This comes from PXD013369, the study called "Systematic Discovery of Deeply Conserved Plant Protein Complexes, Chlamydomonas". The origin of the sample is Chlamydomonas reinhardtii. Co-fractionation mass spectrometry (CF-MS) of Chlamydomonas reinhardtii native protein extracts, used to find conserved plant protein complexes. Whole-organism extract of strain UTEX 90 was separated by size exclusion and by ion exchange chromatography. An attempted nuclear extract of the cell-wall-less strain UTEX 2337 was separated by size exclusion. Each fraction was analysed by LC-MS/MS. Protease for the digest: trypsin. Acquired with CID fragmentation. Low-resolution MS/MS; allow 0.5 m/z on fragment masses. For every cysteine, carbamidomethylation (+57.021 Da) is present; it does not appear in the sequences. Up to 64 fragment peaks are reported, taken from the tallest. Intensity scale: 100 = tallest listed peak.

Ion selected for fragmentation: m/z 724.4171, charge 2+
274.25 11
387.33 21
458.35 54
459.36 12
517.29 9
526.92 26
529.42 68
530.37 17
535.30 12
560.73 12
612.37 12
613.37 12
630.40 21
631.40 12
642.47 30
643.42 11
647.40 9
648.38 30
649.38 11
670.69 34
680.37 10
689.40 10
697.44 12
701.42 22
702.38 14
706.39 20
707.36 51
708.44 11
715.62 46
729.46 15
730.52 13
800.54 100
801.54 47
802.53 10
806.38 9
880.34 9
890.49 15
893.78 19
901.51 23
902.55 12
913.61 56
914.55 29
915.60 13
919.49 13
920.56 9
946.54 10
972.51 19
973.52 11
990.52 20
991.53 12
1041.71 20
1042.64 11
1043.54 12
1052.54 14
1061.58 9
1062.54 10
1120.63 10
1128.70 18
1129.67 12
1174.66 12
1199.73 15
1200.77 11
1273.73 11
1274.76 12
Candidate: FTASQLASLAALVR
Match confidence: confident
PTMs: none; Formula: C65H110N18O19; Calculated mass: 1446.8195 Da; Precursor mass error: +0.1 ppm; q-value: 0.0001; Protein match: VWFA domain-containing protein (CHLRE_09g401900v5, A0A2K3DCR6); Taxon: Chlamydomonas reinhardtii; Observed mass: 1446.820 Da
Identified fragments:
274.25 y2
387.33 y3
458.35 y4
459.36 y4 isotope
517.29 b5-H2O
529.42 y5
530.37 y5 isotope
535.30 b5
630.40 b6-H2O
642.47 y6
643.42 y6 isotope
648.38 b6
649.38 b6 isotope
701.42 b7-H2O
715.62 p-H2O++
729.46 y7
800.54 y8
801.54 y8 isotope
806.38 b8
901.51 b9-H2O
902.55 b9-H2O isotope
913.61 y9
914.55 y9 isotope
919.49 b9
920.56 b9 isotope
972.51 b10-H2O
990.52 b10
991.53 b10 isotope
1041.71 y10
1042.64 y10 isotope
1043.54 b11-H2O
1061.58 b11
1128.70 y11
1129.67 y11 isotope
1174.66 b12
1199.73 y12
1200.77 y12 isotope
1273.73 b13